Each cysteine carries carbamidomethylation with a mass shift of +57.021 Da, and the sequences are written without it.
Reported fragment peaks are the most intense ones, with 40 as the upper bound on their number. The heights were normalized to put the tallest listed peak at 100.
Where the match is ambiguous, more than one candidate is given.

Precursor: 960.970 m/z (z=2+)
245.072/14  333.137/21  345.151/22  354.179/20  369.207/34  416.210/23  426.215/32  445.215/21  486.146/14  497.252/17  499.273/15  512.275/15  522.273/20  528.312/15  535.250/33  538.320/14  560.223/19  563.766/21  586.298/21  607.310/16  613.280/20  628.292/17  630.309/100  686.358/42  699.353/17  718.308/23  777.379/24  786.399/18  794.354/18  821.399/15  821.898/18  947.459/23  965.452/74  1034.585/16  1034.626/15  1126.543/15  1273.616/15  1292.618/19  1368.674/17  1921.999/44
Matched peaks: 245.072 y(2)-NH3, 333.137 y(3), 613.280 y(6)-NH3, 630.309 y(6), 777.379 y(7), 947.459 y(9)-H2O, 965.452 y(9), 1126.543 b(11)-H2O, 1273.616 b(12)-H2O
Possible peptides:
  NLTNDDGLISTFPTVAQD [uncertain, 60%]
  none of these [uncertain, 40%]

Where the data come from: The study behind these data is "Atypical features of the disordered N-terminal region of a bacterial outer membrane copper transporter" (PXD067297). The sample derives from Caulobacter vibrioides NA1000. Experimental condition: strain: NA1000; medium: PYE. The protease here was trypsin. Spectra from timsTOF Pro.